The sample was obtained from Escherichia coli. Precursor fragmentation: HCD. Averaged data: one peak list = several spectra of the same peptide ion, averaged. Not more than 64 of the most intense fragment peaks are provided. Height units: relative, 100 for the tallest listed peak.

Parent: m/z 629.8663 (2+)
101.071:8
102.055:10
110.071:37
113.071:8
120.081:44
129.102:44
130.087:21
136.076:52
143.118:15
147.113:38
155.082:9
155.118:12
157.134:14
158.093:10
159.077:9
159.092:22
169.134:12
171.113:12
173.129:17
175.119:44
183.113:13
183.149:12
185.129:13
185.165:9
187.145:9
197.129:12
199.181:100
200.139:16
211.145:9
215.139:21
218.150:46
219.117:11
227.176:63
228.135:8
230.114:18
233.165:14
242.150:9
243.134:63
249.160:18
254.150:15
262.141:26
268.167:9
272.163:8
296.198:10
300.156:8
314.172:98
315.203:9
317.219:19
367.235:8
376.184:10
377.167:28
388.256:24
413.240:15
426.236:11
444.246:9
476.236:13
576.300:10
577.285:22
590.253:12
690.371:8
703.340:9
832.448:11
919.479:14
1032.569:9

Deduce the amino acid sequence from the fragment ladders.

The 2+ precursor ion, m/z 629.8663, has neutral mass 1257.718 Da.

y-ion series, C-terminus onward, starting at 19.018 (water plus a proton):
y1 147.113: +128.095 = K
y2 262.141: +115.028 = D
y3 377.167: +115.026 = possibly D
y4 476.236: +99.069 = V
y5 577.285: +101.049 = T
y6 690.371: +113.086 = L/I
y8 832.448: +142.077 = possibly A + A
y9 919.479: +87.031 = S
y10 1032.569: +113.090 = L/I
Whole peptide (MH+) minus the last y ion: 226.16 = possibly L/I + L/I

Together the steps give [226.16 Da]LS[142.077 Da]LTV[115.026 Da]DK, with each open stretch written as its mass. Leu and Ile weigh the same, so both are written L.

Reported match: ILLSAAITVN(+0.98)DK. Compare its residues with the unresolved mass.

226.16 Da is IL, whose residues add up to 226.168.
142.077 Da is AA, whose residues add up to 142.074.
115.026 Da is N(+0.98), whose residues add up to 115.027.
Calculated mass 1257.718 Da; observed 1257.718 Da.

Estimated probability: 99%
Fragment assignments:
147.113  y1
262.141  y2
377.167  y3
476.236  y4
577.285  y5
690.371  y6
832.448  y8
919.479  y9
1032.569  y10
227.176  b2
129.102  y1-H2O
130.087  y1-NH3
199.181  a2
230.114  SAA internal
254.150  LSA-H2O internal
272.163  LSA internal